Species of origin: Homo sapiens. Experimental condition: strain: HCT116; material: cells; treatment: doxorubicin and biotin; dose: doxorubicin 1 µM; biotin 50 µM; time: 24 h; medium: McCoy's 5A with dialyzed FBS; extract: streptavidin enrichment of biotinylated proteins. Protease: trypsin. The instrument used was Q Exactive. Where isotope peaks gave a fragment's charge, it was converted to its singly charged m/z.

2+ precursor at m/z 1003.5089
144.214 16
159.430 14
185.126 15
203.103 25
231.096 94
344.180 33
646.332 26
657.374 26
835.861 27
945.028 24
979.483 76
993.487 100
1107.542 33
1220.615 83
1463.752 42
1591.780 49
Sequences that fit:
1. TELAEELLQWFLQEEK - 90%
Molecular formula: C92H140N20O30 | Monoisotopic mass: 2005.0044 Da | Error: -0.6 ppm | Cleavages seen: 7 of 15 | Protein: Clathrin heavy chain 1 (CLTC, Q00610) | Taxon: Homo sapiens | Observed mass: 2005.003 Da
Fragment annotation:
144.214 16 ?
159.430 14 ?
185.126 15 int. LA
203.103 25 a2
231.096 94 b2
344.180 33 b3
646.332 26 y5
657.374 26 ?
835.861 27 ?
945.028 24 ?
979.483 76 y7
993.487 100 ?
1107.542 33 y8
1220.615 83 y9
1463.752 42 ?
1591.780 49 y12